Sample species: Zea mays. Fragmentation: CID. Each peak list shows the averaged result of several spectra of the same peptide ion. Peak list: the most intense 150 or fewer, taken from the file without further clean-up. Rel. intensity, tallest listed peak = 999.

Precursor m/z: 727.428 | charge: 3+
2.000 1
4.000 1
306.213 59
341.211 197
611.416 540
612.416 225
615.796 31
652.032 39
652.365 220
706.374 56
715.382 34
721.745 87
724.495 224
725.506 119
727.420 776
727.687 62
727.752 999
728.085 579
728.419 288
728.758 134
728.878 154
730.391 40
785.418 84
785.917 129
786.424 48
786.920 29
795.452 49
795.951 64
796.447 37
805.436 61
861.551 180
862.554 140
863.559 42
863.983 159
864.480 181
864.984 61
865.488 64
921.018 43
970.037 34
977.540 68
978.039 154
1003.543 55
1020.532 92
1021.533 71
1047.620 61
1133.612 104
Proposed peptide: IINLHDVTNIWHIPLLLR
Reliability: firm, 99%
Chemical formula: C103H166N28O24; Theoretical neutral mass: 2179.2630 Da; Cleavages seen: 12 of 17; Stretches of unproven order: T8-N9, P14-L17
Ion assignments: 306.213 y5++; 341.211 b3; 611.416 y5; 612.416 y5 M+1; 652.032 y16+++; 706.374 b6; 721.745 parent-NH3+++; 724.495 y6; 725.506 y6 M+1; 727.420 parent+++; 727.752 parent+++ M+1; 728.085 parent+++ M+2; 728.419 parent+++ M+3; 785.418 b13++; 785.917 b13++ M+1; 786.424 b13++ M+2; 786.920 b13++ M+3; 795.452 y13++; 795.951 y13++ M+1; 796.447 y13++ M+2; 805.436 b7; 861.551 y7; 862.554 y7 M+1; 863.559 y7 M+2; 863.983 y14++; 864.480 y14++ M+1; 864.984 y14++ M+2; 865.488 y14++ M+3; 977.540 y16++; 978.039 y16++ M+1; 1003.543 b17++; 1020.532 b9; 1021.533 b9 M+1; 1047.620 y8; 1133.612 b10